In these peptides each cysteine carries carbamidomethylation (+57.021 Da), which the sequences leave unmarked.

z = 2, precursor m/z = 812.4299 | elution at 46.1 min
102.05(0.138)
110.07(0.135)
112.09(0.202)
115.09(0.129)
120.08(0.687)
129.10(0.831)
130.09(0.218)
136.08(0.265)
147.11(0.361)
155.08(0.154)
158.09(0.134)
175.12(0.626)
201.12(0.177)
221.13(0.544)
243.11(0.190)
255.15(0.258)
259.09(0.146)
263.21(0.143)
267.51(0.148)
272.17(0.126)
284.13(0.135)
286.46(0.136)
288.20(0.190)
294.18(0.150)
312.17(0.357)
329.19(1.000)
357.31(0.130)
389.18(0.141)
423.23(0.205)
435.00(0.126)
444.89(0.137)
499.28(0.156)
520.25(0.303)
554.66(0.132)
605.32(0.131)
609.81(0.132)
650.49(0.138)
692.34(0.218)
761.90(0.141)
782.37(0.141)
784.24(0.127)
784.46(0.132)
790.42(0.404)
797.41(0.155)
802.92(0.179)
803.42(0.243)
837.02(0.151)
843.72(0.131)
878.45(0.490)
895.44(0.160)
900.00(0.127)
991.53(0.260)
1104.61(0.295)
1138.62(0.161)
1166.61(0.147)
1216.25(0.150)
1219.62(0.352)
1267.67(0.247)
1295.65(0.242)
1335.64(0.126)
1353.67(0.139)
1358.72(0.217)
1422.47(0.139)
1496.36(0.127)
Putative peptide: TFRDLLSVSFEGPR, 0.99
Modifications: none | Calculated mass: 1622.8417 Da | Mass error: +2.2 ppm | Share of listed intensity explained: 54% | Observed mass: 1622.845 Da
Ions assigned: 102.05 -> Imm-E | 112.09 -> Imm-R-NH3 | 120.08 -> Imm-F | 155.08 -> GP internal | 158.09 -> y1-NH3 | 175.12 -> y1 | 201.12 -> LS internal | 221.13 -> a2 | 255.15 -> y2-NH3 | 272.17 -> y2 | 284.13 -> EGP internal | 312.17 -> y3-NH3 | 329.19 -> y3 | 520.25 -> b4 | 692.34 -> y6 | 761.90 -> y13++ | 803.42 -> parent-H2O++ | 878.45 -> y8 | 991.53 -> y9 | 1104.61 -> y10 | 1138.62 -> a10 | 1166.61 -> b10 | 1219.62 -> y11 | 1267.67 -> a11 | 1295.65 -> b11 | 1335.64 -> b12-NH3 | 1358.72 -> y12-NH3

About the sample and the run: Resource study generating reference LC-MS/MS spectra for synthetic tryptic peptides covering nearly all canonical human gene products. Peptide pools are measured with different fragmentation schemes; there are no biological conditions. Ions fragmented via HCD. Sample: chemically synthesised peptides.